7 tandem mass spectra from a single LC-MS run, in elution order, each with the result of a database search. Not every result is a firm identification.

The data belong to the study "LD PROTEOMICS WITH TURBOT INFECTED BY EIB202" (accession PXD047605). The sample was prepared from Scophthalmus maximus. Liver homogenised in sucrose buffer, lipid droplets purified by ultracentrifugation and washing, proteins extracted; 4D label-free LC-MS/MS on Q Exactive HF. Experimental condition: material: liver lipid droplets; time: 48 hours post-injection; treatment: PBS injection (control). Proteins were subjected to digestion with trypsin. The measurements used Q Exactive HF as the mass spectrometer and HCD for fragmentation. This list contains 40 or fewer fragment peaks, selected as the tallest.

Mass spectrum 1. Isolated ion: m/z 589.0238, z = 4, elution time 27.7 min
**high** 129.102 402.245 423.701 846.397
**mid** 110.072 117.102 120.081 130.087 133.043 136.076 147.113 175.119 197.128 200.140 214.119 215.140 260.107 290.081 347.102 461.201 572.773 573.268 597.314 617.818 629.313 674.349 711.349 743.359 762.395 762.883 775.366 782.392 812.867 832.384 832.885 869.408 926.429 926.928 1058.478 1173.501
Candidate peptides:
1) VC[Carbamidomethyl]ELNINTVHN[Deamidated]PDPC[Carbamidomethyl]HGTFK, probability 0.75
2) VC[Carbamidomethyl]ELNIN[Deamidated]TVHNPDPC[Carbamidomethyl]HGTFK, probability 0.10
Positional isomers that this scan does not fully resolve.
Ion assignments (first sequence):
110.072 → imm H
120.081 → imm F
129.102 → y1-18
130.087 → y1-17
133.043 → imm C(cam)
147.113 → y1
260.107 → b2
423.701 → y7^2
711.349 → b6-18
812.867 → y14^2
846.397 → y7
869.408 → y15^2
926.429 → y16^2
926.928 → y16^2 iso1
1058.478 → y9
1173.501 → y10

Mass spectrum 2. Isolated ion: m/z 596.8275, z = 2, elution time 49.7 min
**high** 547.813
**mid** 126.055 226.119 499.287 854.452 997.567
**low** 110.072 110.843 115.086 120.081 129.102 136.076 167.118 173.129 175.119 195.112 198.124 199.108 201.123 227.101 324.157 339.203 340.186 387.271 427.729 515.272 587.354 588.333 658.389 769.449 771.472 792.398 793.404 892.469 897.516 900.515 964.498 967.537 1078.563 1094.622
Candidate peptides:
1) PQLPIEGPWR, probability 0.65
Ion assignments:
175.119 → y1
198.124 → a2
226.119 → b2
339.203 → b3
340.186 → internal-PIE
427.729 → y7^2
515.272 → y4
854.452 → y7
967.537 → y8
1078.563 → y9-17

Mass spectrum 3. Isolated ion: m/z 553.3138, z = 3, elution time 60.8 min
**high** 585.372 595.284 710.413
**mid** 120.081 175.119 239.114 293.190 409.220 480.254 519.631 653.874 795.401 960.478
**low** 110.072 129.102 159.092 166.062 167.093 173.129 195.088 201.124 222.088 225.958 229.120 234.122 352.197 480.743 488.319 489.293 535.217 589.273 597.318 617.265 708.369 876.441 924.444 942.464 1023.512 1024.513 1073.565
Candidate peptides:
1) THLLTDGLSIPTVLR with a sodium ion in place of a proton (+21.982 Da) (unlocalised), probability 0.90
Ion assignments:
110.072 → imm H
173.129 → internal-LS-28
175.119 → y1
201.124 → internal-LS
239.114 → b2
293.190 → y5^2
352.197 → b3
480.743 → b9^2
488.319 → y4
519.631 → y14^3
585.372 → y5
653.874 → y12^2
710.413 → y13^2
942.464 → b9-18
960.478 → b9
1073.565 → b10

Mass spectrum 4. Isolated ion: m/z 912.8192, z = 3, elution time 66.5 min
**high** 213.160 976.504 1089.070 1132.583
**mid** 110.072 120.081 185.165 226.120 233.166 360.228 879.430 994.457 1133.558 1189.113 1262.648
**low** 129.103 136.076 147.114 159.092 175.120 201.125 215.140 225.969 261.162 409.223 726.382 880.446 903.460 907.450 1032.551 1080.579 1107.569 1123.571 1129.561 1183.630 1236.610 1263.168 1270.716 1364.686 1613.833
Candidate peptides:
1) VLFLSPQPQLHLQQLN[Deamidated]GGLQDAYR, probability 0.90
Modifications: deamidation on N16; Intensity explained: 76%; Order not shown by the fragments: V1-L2, P6-Q7, P8-L10, H11-L15, G17-D21, A22-Y23
Ion assignments:
110.072 → imm H
120.081 → imm F
136.076 → imm Y
175.120 → y1
185.165 → a2
201.125 → internal-LS
213.160 → b2
226.120 → internal-PQ
233.166 → internal-LF-28
261.162 → internal-LF
360.228 → b3
409.223 → y3
879.430 → y8
976.504 → y17^2
994.457 → y9
1089.070 → y19^2
1123.571 → y20-18^2
1132.583 → y20^2
1189.113 → y21^2
1262.648 → y22^2
1613.833 → y14

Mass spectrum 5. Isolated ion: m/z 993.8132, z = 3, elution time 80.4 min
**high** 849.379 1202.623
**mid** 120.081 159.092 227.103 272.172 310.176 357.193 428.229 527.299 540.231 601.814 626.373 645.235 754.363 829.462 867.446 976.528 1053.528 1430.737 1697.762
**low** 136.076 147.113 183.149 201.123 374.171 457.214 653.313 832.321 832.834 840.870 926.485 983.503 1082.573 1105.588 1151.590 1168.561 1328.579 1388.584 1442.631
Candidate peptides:
1) GLWAVVNN[Deamidated]AGVSIPSANC[Carbamidomethyl]DWLTIDDYK, probability 0.50
2) GLWAVVN[Deamidated]NAGVSIPSANC[Carbamidomethyl]DWLTIDDYK, probability 0.45
Positional isomers that this scan does not fully resolve.
Source protein: Dehydrogenase/reductase 9 (DHRS9, A0A2U9AVC4)
Ion assignments (first sequence):
136.076 → imm Y
147.113 → y1
159.092 → imm W
201.123 → internal-SI
310.176 → y2
357.193 → b3
428.229 → b4
527.299 → b5
540.231 → y4
626.373 → b6
645.235 → internal-PSANC[Carbamidomethyl]D
653.313 → y5
754.363 → y6
840.870 → y14-17^2
849.379 → y14^2
867.446 → y7
926.485 → b9
983.503 → b10
1053.528 → y8
1082.573 → b11
1151.590 → b12-18
1168.561 → y9
1328.579 → y10
1442.631 → y11
1697.762 → y14

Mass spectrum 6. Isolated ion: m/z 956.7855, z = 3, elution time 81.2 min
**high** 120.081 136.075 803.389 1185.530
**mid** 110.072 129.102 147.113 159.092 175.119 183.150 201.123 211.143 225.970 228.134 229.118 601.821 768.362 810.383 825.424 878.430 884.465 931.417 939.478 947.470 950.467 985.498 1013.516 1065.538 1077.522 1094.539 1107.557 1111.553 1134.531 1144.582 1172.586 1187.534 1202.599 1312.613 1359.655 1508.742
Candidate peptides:
1) AIPAGEDQ[Deamidated]AVYFPPVWDWSQQFSTK, probability 0.20
2) AIPAGEDQAVYFPPVWDWSQQFSTK as its M+1 isotope, probability 0.15
The 1 Da shift has two readings: isotope or deamidation.
Ion assignments (first sequence):
120.081 → imm F
129.102 → y1-18
136.075 → imm Y
147.113 → y1
159.092 → y3-18^2
803.389 → y13^2
825.424 → y7
1312.613 → y10
1508.742 → y12

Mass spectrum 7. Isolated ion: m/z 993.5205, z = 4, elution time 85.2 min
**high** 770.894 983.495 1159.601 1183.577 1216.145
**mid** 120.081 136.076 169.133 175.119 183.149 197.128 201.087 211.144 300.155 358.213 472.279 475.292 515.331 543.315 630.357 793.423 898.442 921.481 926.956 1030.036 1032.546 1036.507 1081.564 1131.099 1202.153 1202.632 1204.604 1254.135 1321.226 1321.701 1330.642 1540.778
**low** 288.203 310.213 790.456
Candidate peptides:
1) LFVAHGGTN[Deamidated]GVQEAIYHGIPVVGLPLFFDQYDNLLR, probability 0.75
Ion assignments:
120.081 → imm F
136.076 → imm Y
169.133 → internal-PV-28
175.119 → y1
183.149 → internal-IP-28
197.128 → internal-PV
201.087 → internal-EA
211.144 → internal-IP
288.203 → y2
310.213 → internal-IPV
358.213 → internal-PLF
515.331 → y4
630.357 → y5
770.894 → y12^2
793.423 → y6
898.442 → b9
921.481 → y7
926.956 → b18^2
983.495 → b19^2
1036.507 → y8
1081.564 → b21^2
1131.099 → b22^2
1159.601 → b23^2
1183.577 → y9
1216.145 → b24^2
1321.701 → y23-18^2
1330.642 → y10
1540.778 → y12